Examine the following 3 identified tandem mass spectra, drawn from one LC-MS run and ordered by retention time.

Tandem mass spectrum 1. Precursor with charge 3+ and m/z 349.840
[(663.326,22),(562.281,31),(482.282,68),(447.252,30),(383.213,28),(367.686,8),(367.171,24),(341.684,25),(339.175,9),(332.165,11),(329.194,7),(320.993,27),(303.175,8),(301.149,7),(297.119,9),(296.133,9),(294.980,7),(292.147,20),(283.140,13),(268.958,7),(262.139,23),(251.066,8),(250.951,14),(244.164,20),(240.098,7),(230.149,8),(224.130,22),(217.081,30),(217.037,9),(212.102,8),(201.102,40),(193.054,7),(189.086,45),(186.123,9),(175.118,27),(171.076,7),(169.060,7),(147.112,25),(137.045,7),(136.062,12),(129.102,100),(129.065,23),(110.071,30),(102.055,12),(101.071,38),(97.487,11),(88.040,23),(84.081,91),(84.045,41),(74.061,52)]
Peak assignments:
y1++ 74.061
imm. Q-NH3 84.045
imm. K-NH3 84.081
imm. D 88.040
a1 101.071
y1-H2O 129.102
y1 147.112
b2-NH3 169.060
y4++ 224.130
b3-NH3 240.098
y2 262.139
b4-H2O 296.133
b4-NH3 297.119
internal N[Deamidated]GK 301.149
y6++ 332.165
b5-H2O 367.171
y7++ 367.686
y4 447.252
y5 562.281
y6 663.326
Candidates:
#1 QGAGATN[Deamidated]GKDK (prob. 99%)
PTMs: deamidation on N7
Elemental formula: C41H70N14O18
Share of listed intensity explained: 52%
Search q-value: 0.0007

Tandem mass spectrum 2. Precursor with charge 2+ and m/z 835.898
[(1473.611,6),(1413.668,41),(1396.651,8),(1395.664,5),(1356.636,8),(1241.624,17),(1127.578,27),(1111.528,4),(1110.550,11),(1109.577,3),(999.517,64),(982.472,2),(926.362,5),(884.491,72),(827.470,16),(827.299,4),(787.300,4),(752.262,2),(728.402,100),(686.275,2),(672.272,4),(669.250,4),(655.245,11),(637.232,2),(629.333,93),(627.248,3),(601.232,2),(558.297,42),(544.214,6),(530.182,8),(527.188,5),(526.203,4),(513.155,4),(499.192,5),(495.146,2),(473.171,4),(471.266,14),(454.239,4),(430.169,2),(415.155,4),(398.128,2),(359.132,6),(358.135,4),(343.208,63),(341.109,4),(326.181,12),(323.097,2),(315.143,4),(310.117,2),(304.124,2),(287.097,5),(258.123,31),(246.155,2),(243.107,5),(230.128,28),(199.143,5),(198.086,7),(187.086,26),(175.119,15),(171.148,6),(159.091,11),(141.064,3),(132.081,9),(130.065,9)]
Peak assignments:
imm. W 159.091
internal VV-CO 171.148
y1 175.119
internal VV 199.143
a2 230.128
internal NQ 243.107
y2 246.155
b2 258.123
internal GN[Deamidated]N 287.097
b3 315.143
y3-NH3 326.181
y3 343.208
internal N[Deamidated]NQ 358.135
internal WGN[Deamidated] 359.132
internal GN[Deamidated]NQ 415.155
b4 430.169
y4-NH3 454.239
y4 471.266
b5-H2O 526.203
b5-NH3 527.188
b5 544.214
y5 558.297
y6 629.333
b6-NH3 655.245
b6 672.272
y7 728.402
b7 787.300
b8-NH3 827.299
y8 827.470
y9 884.491
b9-NH3 926.362
y10 999.517
y11-NH3 1110.550
y11 1127.578
y12 1241.624
y13 1356.636
y14-H2O 1395.664
y14-NH3 1396.651
y14 1413.668
Candidates:
#1 AWGN[Deamidated]NQDGVVASQPAR (prob. 99%)
PTMs: deamidation on N4
Elemental formula: C70H107N23O25
Share of listed intensity explained: 86%
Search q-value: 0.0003

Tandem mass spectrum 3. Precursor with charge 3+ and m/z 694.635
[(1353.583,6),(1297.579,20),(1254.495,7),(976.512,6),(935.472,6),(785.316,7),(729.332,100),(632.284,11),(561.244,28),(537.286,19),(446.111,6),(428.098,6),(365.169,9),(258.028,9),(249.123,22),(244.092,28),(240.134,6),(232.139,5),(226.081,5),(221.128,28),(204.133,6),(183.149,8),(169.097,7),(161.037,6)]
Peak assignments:
internal PA 169.097
b2-H2O 226.081
b2 244.092
y7++ 365.169
y5 561.244
y6 632.284
y7 729.332
b7 785.316
b12 1254.495
y13 1297.579
b13 1353.583
Candidates:
#1 NEDFAAHPGEDAVPAGPECR (prob. 90%)
PTMs: none
Elemental formula: C87H128N26O32S
Share of listed intensity explained: 63%
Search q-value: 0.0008

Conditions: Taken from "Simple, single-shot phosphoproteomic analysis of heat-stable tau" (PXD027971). Species listed for the study: Macaca mulatta and Rattus norvegicus. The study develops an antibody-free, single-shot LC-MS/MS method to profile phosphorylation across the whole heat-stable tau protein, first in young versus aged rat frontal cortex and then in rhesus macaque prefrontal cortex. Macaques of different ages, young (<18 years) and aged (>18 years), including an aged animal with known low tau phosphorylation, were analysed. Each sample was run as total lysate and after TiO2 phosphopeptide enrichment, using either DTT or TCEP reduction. The digest was prepared with trypsin. Spectrometer: Q Exactive.